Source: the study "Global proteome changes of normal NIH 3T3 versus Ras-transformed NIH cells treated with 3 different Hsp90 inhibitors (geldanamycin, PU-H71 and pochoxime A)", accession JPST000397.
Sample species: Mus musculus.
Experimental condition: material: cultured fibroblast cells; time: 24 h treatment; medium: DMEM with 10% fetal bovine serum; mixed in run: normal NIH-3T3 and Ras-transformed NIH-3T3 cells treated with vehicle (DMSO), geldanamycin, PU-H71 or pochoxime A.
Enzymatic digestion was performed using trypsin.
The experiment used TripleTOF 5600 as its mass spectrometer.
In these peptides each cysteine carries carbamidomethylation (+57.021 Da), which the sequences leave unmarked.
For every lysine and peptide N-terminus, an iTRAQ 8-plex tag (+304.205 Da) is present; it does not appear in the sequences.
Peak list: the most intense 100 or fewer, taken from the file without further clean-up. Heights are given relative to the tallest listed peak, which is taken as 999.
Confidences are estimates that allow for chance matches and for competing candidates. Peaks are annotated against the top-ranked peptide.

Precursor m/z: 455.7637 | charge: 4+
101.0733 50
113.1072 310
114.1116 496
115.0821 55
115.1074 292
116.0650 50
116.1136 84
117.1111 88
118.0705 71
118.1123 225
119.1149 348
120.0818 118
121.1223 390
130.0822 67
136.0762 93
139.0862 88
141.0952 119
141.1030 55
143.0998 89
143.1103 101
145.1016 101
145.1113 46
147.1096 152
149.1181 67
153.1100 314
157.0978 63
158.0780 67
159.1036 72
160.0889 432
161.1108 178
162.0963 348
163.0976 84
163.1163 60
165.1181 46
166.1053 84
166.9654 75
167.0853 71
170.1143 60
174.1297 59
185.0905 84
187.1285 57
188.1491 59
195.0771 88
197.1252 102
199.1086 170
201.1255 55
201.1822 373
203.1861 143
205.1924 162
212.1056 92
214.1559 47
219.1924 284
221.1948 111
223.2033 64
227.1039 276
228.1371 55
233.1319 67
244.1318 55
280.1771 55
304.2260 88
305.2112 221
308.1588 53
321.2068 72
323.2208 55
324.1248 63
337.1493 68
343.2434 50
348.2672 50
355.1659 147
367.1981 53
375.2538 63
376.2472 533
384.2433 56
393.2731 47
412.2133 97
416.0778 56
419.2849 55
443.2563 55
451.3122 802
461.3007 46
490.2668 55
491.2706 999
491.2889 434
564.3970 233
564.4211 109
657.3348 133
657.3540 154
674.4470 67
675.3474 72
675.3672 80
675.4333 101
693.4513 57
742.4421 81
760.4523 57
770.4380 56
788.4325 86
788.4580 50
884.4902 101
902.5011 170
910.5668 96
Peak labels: 113.1072 reporter | 114.1116 reporter | 115.1074 reporter | 116.1136 reporter | 117.1111 reporter | 118.1123 reporter | 119.1149 reporter | 121.1223 reporter | 305.2112 cleaved tag | 376.2472 b1 | 451.3122 y1 | 491.2706 b2 | 564.3970 y2 | 657.3540 b4-18 | 674.4470 y3-18 | 675.3672 b4 | 675.4333 y3-17 | 760.4523 a5 | 770.4380 b5-18 | 788.4580 b5 | 884.4902 b6-18 | 902.5011 b6
Candidate: ADPSLNPEQLK [0.99]
Modified residues: only the fixed ones
Elemental formula: C66[13C]14H134N20[15N]2O25
Calculated mass: 1819.0301 Da
Mass error: -2.4 ppm
Cleavages seen: 7 of 10
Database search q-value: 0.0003
Source protein: Protein kinase C and casein kinase substrate in neurons protein 2 (Pacsin2, Q9WVE8)
Taxon: Mus musculus
Observed mass: 1819.026 Da
Order not fixed by the main ion series: P3-S4, P7-Q9